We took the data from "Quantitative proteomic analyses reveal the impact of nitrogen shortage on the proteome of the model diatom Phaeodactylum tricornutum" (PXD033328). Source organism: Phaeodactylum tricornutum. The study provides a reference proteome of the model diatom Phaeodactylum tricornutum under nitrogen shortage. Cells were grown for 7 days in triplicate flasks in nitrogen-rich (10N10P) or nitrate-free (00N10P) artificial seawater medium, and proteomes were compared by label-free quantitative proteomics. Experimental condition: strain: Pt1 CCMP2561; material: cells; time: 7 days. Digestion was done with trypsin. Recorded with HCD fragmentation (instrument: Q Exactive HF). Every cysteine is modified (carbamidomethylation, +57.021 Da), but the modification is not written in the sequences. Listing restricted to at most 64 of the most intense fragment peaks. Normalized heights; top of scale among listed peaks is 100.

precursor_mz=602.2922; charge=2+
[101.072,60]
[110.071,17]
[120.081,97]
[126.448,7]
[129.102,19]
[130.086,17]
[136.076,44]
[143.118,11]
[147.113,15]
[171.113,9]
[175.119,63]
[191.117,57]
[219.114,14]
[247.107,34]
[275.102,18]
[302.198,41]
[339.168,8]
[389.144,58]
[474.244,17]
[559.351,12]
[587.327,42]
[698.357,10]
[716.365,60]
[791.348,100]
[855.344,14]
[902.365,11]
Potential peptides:
1) [-17.0265]-QYNVELNQGR (0.99)
Modifications: cyclisation to pyroglutamate on the N-terminus; Chemical formula: C51H78N16O18; Intensity explained: 47%; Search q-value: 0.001; From protein: Protein fucoxanthin chlorophyll a/c protein (PTTT1_LOCUS16897, A0A8J9S4P9); Residues: 168-177; Protein's organism: Phaeodactylum tricornutum; Neutral mass: 1202.570 Da; Order not shown by the fragments: Q1-Y2, N7-G9
Labelled peaks: 101.072 = imm(Q), 136.076 = imm(Y), 175.119 = y1, 247.107 = a2, 275.102 = b2, 389.144 = b3, 474.244 = y4, 587.327 = y5, 698.357 = y6-H2O, 716.365 = y6